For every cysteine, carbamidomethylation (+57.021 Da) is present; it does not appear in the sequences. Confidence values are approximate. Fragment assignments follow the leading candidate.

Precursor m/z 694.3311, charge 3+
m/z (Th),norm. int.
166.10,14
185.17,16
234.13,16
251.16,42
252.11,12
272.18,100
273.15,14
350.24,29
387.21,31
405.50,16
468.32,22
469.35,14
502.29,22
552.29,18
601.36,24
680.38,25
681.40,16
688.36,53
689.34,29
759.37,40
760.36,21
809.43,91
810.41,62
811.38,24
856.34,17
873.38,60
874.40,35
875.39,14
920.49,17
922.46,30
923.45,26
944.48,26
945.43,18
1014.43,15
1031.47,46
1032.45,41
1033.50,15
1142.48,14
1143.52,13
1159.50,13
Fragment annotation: y1+ (185.17), y2+ (272.18), y3+ (387.21), y4+ (502.29), y5+ (601.36), y6+ (688.36), y7+ (759.37), y8+ (873.38), y9+ (944.48), y10+ (1031.47), y11+ (1159.50), b2+ (251.16), b3+ (350.24), b5+ (552.29), b6+ (680.38), b7+ (809.43), b7++ (405.50), b8+ (922.46), y8-NH3+ (856.34), y10-NH3+ (1014.43), y11-NH3+ (1142.48), y6+ M+1 (689.34), y7+ M+1 (760.36), y8+ M+1 (874.40), y9+ M+1 (945.43)
ID: IHVSDQELQSANASVDDSR[+10.0083] - firm, 99%
Modifications: a heavy SILAC label on R19
Formula: C77[13C]6H135N23[15N]4O35
Mass error: +0.9 ppm
Protein: Ubiquitin-like modifier-activating enzyme 1 (UBA1, P22314)
Residues: 807-825
Measured neutral mass: 2079.971 Da
Residues whose order the peaks leave open: I1-H2, S4-D5

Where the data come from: Source organism: Homo sapiens. What were the spectra measured on? Orbitrap Fusion. The fragment scans are low resolution (about ±0.5 m/z).